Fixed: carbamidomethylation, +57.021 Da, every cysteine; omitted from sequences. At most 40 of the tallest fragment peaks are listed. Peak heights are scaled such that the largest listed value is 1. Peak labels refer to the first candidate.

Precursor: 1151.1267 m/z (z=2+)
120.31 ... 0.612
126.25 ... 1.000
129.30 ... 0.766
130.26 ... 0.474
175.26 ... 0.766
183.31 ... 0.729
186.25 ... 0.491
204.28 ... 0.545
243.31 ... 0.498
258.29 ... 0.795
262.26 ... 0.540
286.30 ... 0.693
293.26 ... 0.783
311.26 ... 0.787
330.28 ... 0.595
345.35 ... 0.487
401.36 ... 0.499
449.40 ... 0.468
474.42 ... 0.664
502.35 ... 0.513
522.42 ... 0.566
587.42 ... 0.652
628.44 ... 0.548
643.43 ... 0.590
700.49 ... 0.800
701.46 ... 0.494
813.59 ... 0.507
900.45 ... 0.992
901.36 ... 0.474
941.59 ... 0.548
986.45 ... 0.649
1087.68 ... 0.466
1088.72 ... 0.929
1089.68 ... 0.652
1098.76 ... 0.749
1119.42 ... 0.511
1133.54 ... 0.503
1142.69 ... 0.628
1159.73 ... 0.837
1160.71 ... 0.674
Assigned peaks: 175.26: y1 +R, 345.35: y3 +AV, 474.42: y4 +E, 587.42: y5 +I, 700.49: y6 +I, 813.59: y7 +I, 941.59: y8 +Q, 1088.72: y9 +F, 1159.73: y10 +A, 243.31: b2 +LE, 900.45: b9, 286.30: a3, 120.31: immonium F, 901.36: b9 M+1, 1089.68: y9 M+1, 1160.71: y10 M+1
Peptide: LEAPISTTSNQAFQIIIEAVR, probability 0.99
Modifications: none | Elemental formula: C102H169N27O33 | Error: +0.5 ppm | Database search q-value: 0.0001

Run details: Sample: Exaiptasia diaphana. Sample details: material: host tissue fraction (symbionts removed). Enzyme: trypsin. Instrument used: Orbitrap Fusion Lumos. Fragmentation used: HCD. Low-resolution MS/MS; allow 0.5 m/z on fragment masses.